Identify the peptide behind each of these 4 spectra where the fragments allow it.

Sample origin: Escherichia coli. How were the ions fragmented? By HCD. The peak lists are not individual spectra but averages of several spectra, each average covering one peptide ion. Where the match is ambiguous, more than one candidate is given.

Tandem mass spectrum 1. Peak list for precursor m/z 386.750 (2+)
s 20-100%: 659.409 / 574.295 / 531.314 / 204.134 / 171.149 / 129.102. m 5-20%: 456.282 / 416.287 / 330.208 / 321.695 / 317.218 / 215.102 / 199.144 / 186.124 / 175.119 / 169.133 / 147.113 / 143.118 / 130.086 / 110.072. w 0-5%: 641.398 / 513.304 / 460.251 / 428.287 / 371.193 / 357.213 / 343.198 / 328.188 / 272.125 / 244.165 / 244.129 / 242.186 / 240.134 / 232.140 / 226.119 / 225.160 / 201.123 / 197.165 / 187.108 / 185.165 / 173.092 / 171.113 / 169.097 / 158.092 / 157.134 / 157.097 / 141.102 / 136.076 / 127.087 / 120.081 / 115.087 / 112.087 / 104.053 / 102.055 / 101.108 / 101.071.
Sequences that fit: {"IKDVIGK": 0.99}
Mods: none
Chemical formula: C35H65N9O10
Bond coverage: 6 of 6
Protein's organism: Escherichia coli
Annotation:
129.102: y1-H2O
531.314: y5
659.409: y6
204.134: y2
317.218: y3
147.113: y1
330.208: y6^2
130.086: y1-NH3
321.695: y6-NH3^2
416.287: y4
456.282: b4
186.124: y2-H2O
187.108: y2-NH3
242.186: b2
357.213: b3
428.287: a4
343.198: int. KDV
513.304: y5-H2O
328.188: int. DVI
641.398: y6-H2O
101.108: immonium K
225.160: b2-NH3

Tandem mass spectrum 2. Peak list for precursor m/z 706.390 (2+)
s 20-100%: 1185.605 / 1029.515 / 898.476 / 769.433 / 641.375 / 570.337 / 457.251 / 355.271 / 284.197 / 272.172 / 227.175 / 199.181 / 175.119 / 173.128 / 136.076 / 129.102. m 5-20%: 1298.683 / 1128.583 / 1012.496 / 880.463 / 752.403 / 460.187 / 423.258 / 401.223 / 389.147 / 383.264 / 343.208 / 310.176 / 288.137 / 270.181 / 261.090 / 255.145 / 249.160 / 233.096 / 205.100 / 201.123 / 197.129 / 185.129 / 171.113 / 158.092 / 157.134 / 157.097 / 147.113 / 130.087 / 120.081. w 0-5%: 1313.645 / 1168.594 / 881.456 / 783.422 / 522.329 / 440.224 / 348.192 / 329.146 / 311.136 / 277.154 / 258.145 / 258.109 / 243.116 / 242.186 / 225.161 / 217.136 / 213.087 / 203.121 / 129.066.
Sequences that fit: {"ILGVMEQAINAPR": 0.99}
Mods: none
Chemical formula: C61H106N18O18S
Bond coverage: 12 of 12
Protein's organism: Escherichia coli
Annotation:
1029.515: y9
1185.605: y11
284.197: b3
199.181: a2
898.476: y8
227.175: b2
769.433: y7
641.375: y6
129.102: int. GV-CO
272.172: y2
175.119: y1
457.251: y4
570.337: y5
355.271: a4
343.208: y3
157.134: int. AI-CO
270.181: int. LGV
255.145: y2-NH3
261.090: int. ME
1128.583: y10
157.097: int. GV
185.129: int. AI
233.096: int. ME-CO
158.092: y1-NH3
383.264: b4
752.403: y7-NH3
389.147: int. MEQ
288.137: int. GVM
880.463: y8-H2O
401.223: int. LGVM
1298.683: y12
1012.496: y9-NH3
171.113: int. LG
460.187: int. MEQA
440.224: y4-NH3
311.136: int. EQA-H2O
258.109: int. EQ
881.456: y8-NH3
329.146: int. EQA

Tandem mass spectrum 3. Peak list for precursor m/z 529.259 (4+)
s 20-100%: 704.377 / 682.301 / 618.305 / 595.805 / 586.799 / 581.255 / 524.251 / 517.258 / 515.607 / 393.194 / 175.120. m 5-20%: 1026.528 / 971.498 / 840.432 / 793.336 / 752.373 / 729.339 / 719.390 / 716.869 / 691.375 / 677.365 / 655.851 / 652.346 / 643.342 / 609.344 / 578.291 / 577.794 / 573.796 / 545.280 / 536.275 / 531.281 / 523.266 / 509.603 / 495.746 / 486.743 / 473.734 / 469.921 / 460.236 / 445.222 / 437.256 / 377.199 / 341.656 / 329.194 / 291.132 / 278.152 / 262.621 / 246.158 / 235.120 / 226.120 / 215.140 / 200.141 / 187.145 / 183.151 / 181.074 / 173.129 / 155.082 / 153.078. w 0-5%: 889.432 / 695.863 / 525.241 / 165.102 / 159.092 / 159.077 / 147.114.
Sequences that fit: {"KFQYGQHTVTLETGMM[+15.9949]AR": 0.55, "KFQYGQHTVTLETGM[+15.9949]MAR": 0.40}
The peaks do not settle the modification site.
Protein's organism: Escherichia coli
Annotation for the first candidate:
586.799: b10-H2O^2
581.255: y5
517.258: y5-CH4SO
393.194: y3
595.805: b10^2
618.305: y6-CH4SO
682.301: y6
175.120: y1
495.746: b8^2
329.194: y3-CH4SO
460.236: y4-CH4SO
246.158: y2
643.342: b11-H2O^2
545.280: b9^2
486.743: b8-H2O^2
536.275: b9-H2O^2
652.346: b11^2
445.222: b7^2
341.656: y6^2
716.869: b12^2
793.336: y7-H2O
187.145: int. TL-CO
215.140: int. TL
262.621: y4^2
291.132: y5^2
752.373: b6
889.432: b7
159.077: int. TG

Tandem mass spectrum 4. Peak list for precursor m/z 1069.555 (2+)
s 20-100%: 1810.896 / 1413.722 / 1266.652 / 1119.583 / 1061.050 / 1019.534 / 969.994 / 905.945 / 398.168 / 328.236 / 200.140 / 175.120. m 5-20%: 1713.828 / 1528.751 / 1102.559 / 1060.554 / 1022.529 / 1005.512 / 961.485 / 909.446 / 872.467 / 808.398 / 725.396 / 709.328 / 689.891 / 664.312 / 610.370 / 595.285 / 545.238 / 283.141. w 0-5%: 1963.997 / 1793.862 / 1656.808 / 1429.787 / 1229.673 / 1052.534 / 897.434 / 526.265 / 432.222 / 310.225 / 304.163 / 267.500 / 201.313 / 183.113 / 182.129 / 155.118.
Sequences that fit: {"KAKPGQDFFPLTVNYQER": 0.99}
Mods: none
Chemical formula: C98H148N26O28
Bond coverage: 17 of 17
Protein's organism: Escherichia coli
Annotation:
1119.583: y9
1810.896: y15
328.236: b3
969.994: y16^2
1413.722: y11
200.140: b2
905.945: y15^2
1061.050: prec-NH3^2
1266.652: y10
175.120: y1
1019.534: b9
398.168: int. PGQD
283.141: int. PGQ
725.396: b7
1528.751: y12
709.328: y5
1060.554: prec-H2O^2
1005.512: y17^2
909.446: y7
808.398: y6
1713.828: y14
545.238: int. PGQDF
872.467: b8
610.370: b6
961.485: y16-NH3^2
1102.559: y9-NH3
595.285: y4
1022.529: y8
182.129: b2-H2O
1963.997: b17
1793.862: y15-NH3
183.113: b2-NH3
432.222: y3
1656.808: y13
1429.787: b13
897.434: y15-NH3^2
1229.673: b11
310.225: b3-H2O
304.163: y2